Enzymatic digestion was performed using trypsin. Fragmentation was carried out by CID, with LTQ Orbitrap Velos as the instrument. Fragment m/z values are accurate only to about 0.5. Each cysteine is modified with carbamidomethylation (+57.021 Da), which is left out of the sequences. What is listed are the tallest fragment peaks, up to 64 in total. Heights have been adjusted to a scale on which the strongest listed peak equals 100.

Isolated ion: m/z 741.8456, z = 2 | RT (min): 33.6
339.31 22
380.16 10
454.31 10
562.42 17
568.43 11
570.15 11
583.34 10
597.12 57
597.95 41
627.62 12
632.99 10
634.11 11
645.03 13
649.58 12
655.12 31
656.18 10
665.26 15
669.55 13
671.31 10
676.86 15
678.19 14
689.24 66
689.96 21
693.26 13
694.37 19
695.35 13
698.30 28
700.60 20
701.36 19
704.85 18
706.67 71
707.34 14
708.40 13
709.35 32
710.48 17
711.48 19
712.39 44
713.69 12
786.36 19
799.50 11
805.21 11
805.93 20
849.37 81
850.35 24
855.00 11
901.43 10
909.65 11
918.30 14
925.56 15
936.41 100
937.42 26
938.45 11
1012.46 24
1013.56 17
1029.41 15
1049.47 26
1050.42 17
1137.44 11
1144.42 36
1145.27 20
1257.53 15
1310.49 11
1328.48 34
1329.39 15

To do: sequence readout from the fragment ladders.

A neutral mass of 1481.677 Da follows from the precursor at m/z 741.8456 with charge 2+.

Reading from the C-terminal end, the y series starts at water plus a proton (19.018):
y 339.31: +320.29 = a mass that would fit C(+57.02) + C(+57.02)
y 454.31: +115.00 = D
y 583.34: +129.03 = E
y 712.39: +129.05 = E
y 849.37: +136.98 = H
y 936.41: +87.04 = S
y 1049.47: +113.06 = L/I
Spacing between the final y ion and MH+: 433.21 = an unresolved gap

b ladder (N-terminus first), start = proton (1.007):
b 634.11: +633.10 = an unresolved gap
b 1029.41: +395.30 = an unresolved gap
b 1144.42: +115.01 = D
b 1257.53: +113.11 = L/I
b 1328.48: +70.95 = A
The last b ion falls 136.19 short of MH+ minus water, which corresponds to an unresolved gap

Sequence with mass gaps: [gap 433.21]LSHEEDLA[gap 136.19]. Read L as L or I.

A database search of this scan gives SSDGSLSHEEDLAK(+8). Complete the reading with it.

- SSDGS: calculated 433.144, observed 433.21
- K(+8): calculated 136.109, observed 136.19
Total: 1481.673 Da calculated, 1481.677 Da from the precursor.

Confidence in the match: very strong
Ions assigned: y3 = 339.31, y4 = 454.31, y5 = 583.34, y11^2+ = 597.12, b7 = 634.11, y12^2+ = 655.12, y13-H2O^2+ = 689.24, y13^2+ = 698.30, y6 = 712.39, y7 = 849.37, y7 isotope = 850.35, y8 = 936.41, y8 isotope = 937.42, b10 = 1029.41, y9 = 1049.47, y9 isotope = 1050.42, b11 = 1144.42, b11 isotope = 1145.27, b12 = 1257.53, b13-H2O = 1310.49, b13 = 1328.48, b13 isotope = 1329.39